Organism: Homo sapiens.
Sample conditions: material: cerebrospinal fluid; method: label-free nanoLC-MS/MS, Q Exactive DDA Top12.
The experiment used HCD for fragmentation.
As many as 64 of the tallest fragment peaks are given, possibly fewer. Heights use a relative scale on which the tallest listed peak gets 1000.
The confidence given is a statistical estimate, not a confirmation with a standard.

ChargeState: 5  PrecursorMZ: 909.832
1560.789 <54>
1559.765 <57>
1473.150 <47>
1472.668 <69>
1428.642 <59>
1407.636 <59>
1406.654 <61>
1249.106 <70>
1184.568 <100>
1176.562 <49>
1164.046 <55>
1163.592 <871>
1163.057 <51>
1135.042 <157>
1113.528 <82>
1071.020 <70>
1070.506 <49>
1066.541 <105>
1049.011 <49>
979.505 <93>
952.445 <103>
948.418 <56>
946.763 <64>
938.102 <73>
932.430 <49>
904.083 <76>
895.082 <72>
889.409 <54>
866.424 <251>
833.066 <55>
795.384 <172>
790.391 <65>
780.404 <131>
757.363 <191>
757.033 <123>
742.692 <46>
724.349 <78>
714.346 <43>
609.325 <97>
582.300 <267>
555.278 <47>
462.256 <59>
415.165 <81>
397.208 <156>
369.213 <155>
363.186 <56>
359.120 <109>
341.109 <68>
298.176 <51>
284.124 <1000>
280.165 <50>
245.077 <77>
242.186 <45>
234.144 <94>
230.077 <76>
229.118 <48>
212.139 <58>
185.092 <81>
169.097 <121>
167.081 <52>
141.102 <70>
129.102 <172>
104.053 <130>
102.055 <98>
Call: [Carbamyl]-LKEC[Carbamidomethyl]C[Carbamidomethyl]EKPLLEKSHC[Carbamidomethyl]IAEVENDEMPADLPSLAADFVESK (strong)
Mods: carbamylation on the N-terminus, carbamidomethylation on C4, carbamidomethylation on C5 and carbamidomethylation on C15
Molecular formula: C193H310N50O68S4
Explained intensity: 80%
Cleavages seen: 16 of 38
Protein: Albumin (ALB, P02768)
Order not fixed by the main ion series: L1-A17, N21-E23, P25-L28, S38-K39
Fragment annotation: 284.12: internal-PAD, 1163.59: y11, 582.30: y11^2+, 866.42: y8, 757.36: b18^3+ M+1, 129.10: a1, 795.38: y7, 1135.04: b18^2+, 397.21: b3-NH3, 369.21: internal-PSLA, 780.40: y15^2+, 104.05: immonium M, 757.03: b18^3+, 169.10: internal-PA, 359.12: internal-END, 1066.54: y10, 952.45: b23^3+, 1184.57: b19^2+, 102.06: immonium E, 609.33: y5, 234.14: y2, 979.51: y9, 185.09: internal-PS, 415.17: internal-MPAD, 724.35: y6, 245.08: internal-DE, 230.08: internal-ND, 141.10: internal-PA-CO, 1249.11: b20^2+, 341.11: internal-END-H2O, 462.26: y4, 363.19: y3, 833.07: b20^3+, 167.08: internal-PS-H2O, 298.18: internal-LPS, 280.17: internal-LPS-H2O, 1070.51: b17^2+, 229.12: internal-EV, 555.28: internal-PSLAAD